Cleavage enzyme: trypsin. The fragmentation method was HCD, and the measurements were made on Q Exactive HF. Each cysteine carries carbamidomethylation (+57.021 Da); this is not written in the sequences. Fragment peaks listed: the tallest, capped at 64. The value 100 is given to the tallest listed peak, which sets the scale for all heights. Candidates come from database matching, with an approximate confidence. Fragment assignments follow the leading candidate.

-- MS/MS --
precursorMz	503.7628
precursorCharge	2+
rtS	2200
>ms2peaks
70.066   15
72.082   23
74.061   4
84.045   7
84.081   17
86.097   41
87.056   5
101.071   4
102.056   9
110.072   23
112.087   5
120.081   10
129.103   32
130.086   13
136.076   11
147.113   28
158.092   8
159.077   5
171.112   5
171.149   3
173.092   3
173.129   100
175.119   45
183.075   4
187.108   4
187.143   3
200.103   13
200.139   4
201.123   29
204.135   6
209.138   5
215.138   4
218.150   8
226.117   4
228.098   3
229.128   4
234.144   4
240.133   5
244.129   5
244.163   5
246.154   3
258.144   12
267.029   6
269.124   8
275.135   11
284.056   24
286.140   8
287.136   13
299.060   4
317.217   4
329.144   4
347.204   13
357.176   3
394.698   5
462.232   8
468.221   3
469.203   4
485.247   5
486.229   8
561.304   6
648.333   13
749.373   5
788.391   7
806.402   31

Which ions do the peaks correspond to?
immonium V 72.082
immonium T 74.061
immonium L/I 86.097
immonium R-17 112.087
y_1-17 158.092
GT internal 159.077
LG internal 171.112
TA internal 173.092
a_2 173.129
y_1 175.119
SV internal 187.108
b_2 201.123
y_2-17 229.128
b_3-18 240.133
y_2 246.154
b_3 258.144
y_3 347.204
y_8-18^2+ 394.698
y_4 462.232
y_5 561.304
y_6 648.333
y_7 749.373
y_8-18 788.391
y_8 806.402

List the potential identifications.
#1 SLGTSVDTAR [0.99]

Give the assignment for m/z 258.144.
You are looking at b_3 at m/z 258.144, which corresponds to the first 3 residues (SLG), charge 1+.

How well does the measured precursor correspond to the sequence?
The deviation from the calculated m/z of 503.7618 is +1.9 ppm.